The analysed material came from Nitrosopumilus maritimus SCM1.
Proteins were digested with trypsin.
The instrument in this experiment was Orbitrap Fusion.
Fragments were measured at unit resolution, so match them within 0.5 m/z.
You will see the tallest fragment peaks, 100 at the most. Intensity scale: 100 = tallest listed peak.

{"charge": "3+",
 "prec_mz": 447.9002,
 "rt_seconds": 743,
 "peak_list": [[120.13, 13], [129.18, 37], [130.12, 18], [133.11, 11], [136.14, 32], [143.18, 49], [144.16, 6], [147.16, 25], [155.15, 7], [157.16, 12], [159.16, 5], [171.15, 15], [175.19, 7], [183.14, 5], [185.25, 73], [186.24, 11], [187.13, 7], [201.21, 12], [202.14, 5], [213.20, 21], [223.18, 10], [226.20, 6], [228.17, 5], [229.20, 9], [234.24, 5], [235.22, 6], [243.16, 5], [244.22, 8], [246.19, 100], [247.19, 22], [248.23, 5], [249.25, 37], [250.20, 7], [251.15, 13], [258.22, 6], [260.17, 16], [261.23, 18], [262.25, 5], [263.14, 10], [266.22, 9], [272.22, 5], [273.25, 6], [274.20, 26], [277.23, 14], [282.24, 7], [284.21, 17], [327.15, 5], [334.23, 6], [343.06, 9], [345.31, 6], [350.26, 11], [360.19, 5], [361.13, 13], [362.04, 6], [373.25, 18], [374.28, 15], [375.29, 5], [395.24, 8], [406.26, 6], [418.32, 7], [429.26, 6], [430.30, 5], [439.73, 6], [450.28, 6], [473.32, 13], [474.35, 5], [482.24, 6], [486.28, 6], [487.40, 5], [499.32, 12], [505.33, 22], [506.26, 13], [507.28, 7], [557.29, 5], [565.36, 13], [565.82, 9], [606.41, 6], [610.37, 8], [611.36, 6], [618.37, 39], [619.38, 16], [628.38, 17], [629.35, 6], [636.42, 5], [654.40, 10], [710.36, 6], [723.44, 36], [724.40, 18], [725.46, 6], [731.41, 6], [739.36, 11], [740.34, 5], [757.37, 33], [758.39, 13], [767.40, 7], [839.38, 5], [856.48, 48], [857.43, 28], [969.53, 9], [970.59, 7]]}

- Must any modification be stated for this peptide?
  Yes, it carries carbamidomethylation on C3.

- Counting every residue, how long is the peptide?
  The peptide has 11 residues.

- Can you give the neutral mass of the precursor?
  Multiplying (m/z − 1.00728) by 3 gives a neutral mass of 1340.679 Da.

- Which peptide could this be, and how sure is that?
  {"LVC(+57.02)IVEESQHK": "high, 99%"}

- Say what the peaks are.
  {"a2": 185.25, "y7": 856.48, "y1-H2O": 129.18, "y6": 757.37, "y7 isotope": 857.43, "y1": 147.16, "b2": 213.20, "b3": 373.25, "y2": 284.21, "y5": 628.38, "y6 isotope": 758.39, "y9^2": 565.36, "y4": 499.32, "y6-H2O": 739.36, "y8": 969.53, "y2-H2O": 266.22, "y3-NH3": 395.24, "y5-H2O": 610.37, "y5 isotope": 629.35, "b4": 486.28, "a3": 345.31, "y4-NH3": 482.24}

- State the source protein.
  PUA domain containing protein (Nmar_0695, A9A4A2), residues 106 to 116.